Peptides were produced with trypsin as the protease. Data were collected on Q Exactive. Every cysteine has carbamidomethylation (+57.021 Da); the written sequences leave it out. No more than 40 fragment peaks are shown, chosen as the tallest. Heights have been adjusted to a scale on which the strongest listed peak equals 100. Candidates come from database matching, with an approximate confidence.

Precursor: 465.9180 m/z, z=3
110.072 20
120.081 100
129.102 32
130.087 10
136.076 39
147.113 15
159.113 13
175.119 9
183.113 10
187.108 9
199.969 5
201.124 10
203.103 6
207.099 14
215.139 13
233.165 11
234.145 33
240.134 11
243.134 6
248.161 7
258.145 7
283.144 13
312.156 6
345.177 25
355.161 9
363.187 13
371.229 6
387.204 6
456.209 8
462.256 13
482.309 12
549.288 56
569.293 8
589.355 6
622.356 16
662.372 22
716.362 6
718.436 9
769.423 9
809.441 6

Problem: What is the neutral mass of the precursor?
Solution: Applying (m/z − 1.00728) × 3 yields 1394.732 Da.

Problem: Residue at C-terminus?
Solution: Lysine, i.e. K.

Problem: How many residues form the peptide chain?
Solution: 12 residues in total.

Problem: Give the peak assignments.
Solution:
  147.113 y1 +K
  234.145 y2 +S
  363.187 y3 +E
  462.256 y4 +V
  549.288 y5 +S
  662.372 y6 +L
  809.441 y7 +F
  258.145 b2 +EK
  129.102 y1-H2O
  130.087 y1-NH3
  240.134 b2-H2O
  355.161 b3-H2O
  456.209 b4-H2O
  569.293 b5-H2O
  716.362 b6-H2O
  345.177 a3
  159.113 SV-CO internal
  183.113 LS-H2O internal
  187.108 SV internal
  201.124 LS internal
  215.139 TL internal
  120.081 imm F

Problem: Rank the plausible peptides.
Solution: EKDTLFLSVESK
Posterior probability: 99%
Other candidates: -

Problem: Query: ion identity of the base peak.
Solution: That peak, m/z 120.081, is imm F: the immonium ion of phenylalanine.

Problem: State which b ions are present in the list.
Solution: b2.